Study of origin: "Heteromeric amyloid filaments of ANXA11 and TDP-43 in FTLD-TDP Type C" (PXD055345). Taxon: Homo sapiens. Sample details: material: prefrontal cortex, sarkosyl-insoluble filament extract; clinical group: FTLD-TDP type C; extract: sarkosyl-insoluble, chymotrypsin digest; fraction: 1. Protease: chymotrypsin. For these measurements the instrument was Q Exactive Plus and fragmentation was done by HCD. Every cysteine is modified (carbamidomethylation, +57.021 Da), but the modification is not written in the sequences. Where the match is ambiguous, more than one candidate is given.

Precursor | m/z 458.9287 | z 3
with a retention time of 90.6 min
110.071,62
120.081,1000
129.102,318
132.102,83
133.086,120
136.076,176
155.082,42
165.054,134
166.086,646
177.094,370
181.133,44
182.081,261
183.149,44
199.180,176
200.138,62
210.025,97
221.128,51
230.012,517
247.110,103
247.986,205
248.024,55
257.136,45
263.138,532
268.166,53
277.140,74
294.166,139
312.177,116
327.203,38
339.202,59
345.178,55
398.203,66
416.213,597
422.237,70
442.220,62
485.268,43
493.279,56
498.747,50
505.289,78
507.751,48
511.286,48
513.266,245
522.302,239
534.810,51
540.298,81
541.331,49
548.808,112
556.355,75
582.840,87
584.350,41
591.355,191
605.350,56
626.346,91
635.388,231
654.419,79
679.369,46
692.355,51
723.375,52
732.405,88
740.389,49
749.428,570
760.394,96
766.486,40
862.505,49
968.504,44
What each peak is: 166.086 = y1 +F, 522.302 = y4 +RSI, 635.388 = y5 +I, 749.428 = y6 +N, 862.505 = y7 +L, 345.178 = b3 +KTD, 416.213 = b4 +A, 513.266 = b5 +P, 257.136 = b5(2+), 626.346 = b6 +L, 740.389 = b7 +N, 505.289 = b9(2+) +IR, 548.808 = b10(2+) +S, 605.350 = b11(2+) +I, 732.405 = y6-NH3, 398.203 = b4-H2O, 540.298 = b10-NH3(2+), 485.268 = a5, 120.081 = F immonium
Interpretation: KTDAPLNIRSIF
Estimated probability: 99%
PTMs: none | Chemical formula: C62H103N17O18 | Precursor mass error: -1.8 ppm | Explained intensity: 46% | Bonds covered: 9 of 11 | Organism: Homo sapiens | Precursor neutral mass: 1373.764 Da | Stretches of unproven order: K1-D3